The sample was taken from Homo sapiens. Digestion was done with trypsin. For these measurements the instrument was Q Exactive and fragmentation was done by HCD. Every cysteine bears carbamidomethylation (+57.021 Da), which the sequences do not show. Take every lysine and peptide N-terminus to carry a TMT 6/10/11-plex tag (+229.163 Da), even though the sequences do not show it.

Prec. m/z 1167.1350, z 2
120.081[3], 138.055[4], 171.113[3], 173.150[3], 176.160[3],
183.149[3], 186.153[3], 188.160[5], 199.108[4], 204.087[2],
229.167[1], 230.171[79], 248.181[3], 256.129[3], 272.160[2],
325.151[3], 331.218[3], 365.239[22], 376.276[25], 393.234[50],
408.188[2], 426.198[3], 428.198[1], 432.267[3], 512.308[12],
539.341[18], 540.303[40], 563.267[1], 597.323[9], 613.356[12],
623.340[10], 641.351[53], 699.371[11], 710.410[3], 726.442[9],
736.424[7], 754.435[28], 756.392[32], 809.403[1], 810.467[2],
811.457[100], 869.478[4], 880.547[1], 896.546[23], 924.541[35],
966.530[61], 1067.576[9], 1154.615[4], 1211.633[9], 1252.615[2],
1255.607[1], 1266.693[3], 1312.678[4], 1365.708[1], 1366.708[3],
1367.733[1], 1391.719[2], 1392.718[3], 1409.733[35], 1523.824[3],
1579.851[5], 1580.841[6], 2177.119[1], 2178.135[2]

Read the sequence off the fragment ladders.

The precursor at m/z 1167.1350 with charge 2+ has a neutral mass of 2332.255 Da.

Beginning at water plus a proton (19.018), read the y ions from the C-terminus:
y1 376.276: +357.258 = K(+229.16)
y2 539.341: +163.065 = Y
y3 699.371: +160.030 = C(+57.02)
y4 756.392: +57.021 = G
y5 869.478: +113.086 = L/I
y6 966.530: +97.052 = P
y7 1067.576: +101.046 = T
y8 1154.615: +87.039 = S
y9 1211.633: +57.018 = G
y10 1312.678: +101.045 = T
y11 1409.733: +97.055 = P
y13 1579.851: +170.118 = a gap that fits A + V, or G + L/I (order open)
Last y ion to MH+: 753.41 = a stretch of undetermined residues

b ladder from the N-terminus, baseline proton = 1.007:
b1 393.234: +392.227 = Y with the terminal +229.16
b2 540.303: +147.069 = F
b3 641.351: +101.048 = T
b4 754.435: +113.084 = L/I
b5 811.457: +57.022 = G
b6 924.541: +113.084 = L/I
b? 1266.693: +342.152 = a stretch of undetermined residues
b? 1367.733: +101.040 = T

Record: peptide YFTLGLPTGSTPLGCYK, matched; mass 2332.254 Da, calculated. Telling L from I takes more than these masses.

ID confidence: 99%
Assigned peaks: imm F at 120.08, internal-LG at 171.11, internal-PT at 199.11, whole tag at 230.17, internal-PTG at 256.13, internal-TLG at 272.16, a1 at 365.24, y1 at 376.28, b1 at 393.23, internal-PLGC at 428.20, a2 at 512.31, y2 at 539.34, b2 at 540.30, a3 at 613.36, b3-H2O at 623.34, b3 at 641.35, y3 at 699.37, a4 at 726.44, b4-H2O at 736.42, b4 at 754.44, y4 at 756.39, b5 at 811.46, y5 at 869.48, a6 at 896.55, b6 at 924.54, y6 at 966.53, y7 at 1067.58, y8 at 1154.62, y9 at 1211.63, b10 at 1266.69, y10 at 1312.68, b11 at 1367.73, y11-H2O at 1391.72, y11-NH3 at 1392.72, y11 at 1409.73, y13 at 1579.85, y13 isotope at 1580.84